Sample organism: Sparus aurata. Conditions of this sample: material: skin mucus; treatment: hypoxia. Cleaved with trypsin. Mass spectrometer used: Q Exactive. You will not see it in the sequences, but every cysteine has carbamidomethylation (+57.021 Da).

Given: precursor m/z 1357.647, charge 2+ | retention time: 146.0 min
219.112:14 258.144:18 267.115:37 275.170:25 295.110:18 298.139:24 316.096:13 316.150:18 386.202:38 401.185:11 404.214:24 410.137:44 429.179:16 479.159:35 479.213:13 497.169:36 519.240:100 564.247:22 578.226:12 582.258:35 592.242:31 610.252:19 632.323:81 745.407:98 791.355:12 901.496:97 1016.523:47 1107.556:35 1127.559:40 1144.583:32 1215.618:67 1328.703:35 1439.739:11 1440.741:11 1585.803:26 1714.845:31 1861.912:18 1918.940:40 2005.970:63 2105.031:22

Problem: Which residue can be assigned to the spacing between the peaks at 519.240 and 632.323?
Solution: A difference of 113.083 is observed; it matches leucine or isoleucine (L/I), residue mass 113.084.

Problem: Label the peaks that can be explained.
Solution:
275.170,y2 +QK
404.214,y3 +E
519.240,y4 +D
632.323,y5 +I
745.407,y6 +I
901.496,y8 +GV
1016.523,y9 +D
1144.583,y10 +Q
1215.618,y11 +A
1328.703,y12 +L
1585.803,y14 +EQ
1714.845,y15 +E
1861.912,y16 +F
1918.940,y17 +G
2005.970,y18 +S
2105.031,y19 +V
295.110,b2 +YM
410.137,b3 +D
497.169,b4 +S
610.252,b5 +I
258.144,y2-NH3
386.202,y3-H2O
1127.559,y10-NH3
1439.739,y13-NH3
479.159,b4-H2O
592.242,b5-H2O
267.115,a2
582.258,a5
298.139,int. DSI-H2O
316.150,int. DSI
1440.741,y13-NH3+i

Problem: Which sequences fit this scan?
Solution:
- YMDSIVSGFEEQLAQDGVIIDEQK, probability 99%

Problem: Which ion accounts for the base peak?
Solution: m/z 519.240 corresponds to y4, i.e. the last 4 residues (DEQK), charge 1+.

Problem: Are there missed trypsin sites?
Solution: No missed cleavages.